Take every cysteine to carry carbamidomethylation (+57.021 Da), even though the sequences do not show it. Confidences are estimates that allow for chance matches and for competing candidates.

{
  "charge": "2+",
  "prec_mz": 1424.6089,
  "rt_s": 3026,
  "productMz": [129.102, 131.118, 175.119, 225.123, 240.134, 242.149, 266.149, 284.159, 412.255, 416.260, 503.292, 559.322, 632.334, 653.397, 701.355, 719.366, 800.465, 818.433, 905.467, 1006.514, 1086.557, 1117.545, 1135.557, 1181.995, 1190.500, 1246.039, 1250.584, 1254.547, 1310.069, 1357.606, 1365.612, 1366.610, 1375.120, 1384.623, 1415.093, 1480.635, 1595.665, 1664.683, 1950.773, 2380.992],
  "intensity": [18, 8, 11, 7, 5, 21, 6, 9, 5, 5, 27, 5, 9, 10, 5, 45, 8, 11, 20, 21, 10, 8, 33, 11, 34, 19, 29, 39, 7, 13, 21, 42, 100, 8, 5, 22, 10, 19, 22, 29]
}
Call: LQKPSVFGNDS[+79.9663]DDDDETSVSESLQR
Confidence in the match: 0.99
Precursor error: -1.8 ppm; Matched intensity: 57%; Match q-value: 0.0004; Species: Homo sapiens; Neutral mass: 2847.203 Da; Termini: one end was not made by the enzyme
Fragment ions: {"719.366": "y6+", "1135.557": "y10+", "2380.992": "y22-H3PO4+", "1250.584": "y11+", "503.292": "y4+", "1480.635": "y13+", "1950.773": "y18-H3PO4+", "1365.612": "y12+", "242.149": "b2+", "1006.514": "y9+", "905.467": "y8+", "1664.683": "y15-H3PO4+", "175.119": "y1+", "818.433": "y7+", "653.397": "b6+", "1595.665": "y14+", "1086.557": "b10+", "632.334": "y5+", "284.159": "int(PSV)", "800.465": "b7+", "1117.545": "y10-H2O+", "225.123": "b2-NH3+", "266.149": "int(PSV-H2O)", "701.355": "y6-H2O+", "412.255": "int(KPSV)", "416.260": "y3+"}

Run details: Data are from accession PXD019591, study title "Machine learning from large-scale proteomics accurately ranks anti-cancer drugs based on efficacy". The sample analysed here came from Homo sapiens. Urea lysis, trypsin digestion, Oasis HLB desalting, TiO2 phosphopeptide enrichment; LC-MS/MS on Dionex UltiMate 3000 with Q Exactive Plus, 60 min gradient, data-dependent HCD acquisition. Experimental condition: material: cancer cell line. Protein digestion was performed with trypsin. The mass spectrometer was Q Exactive Plus.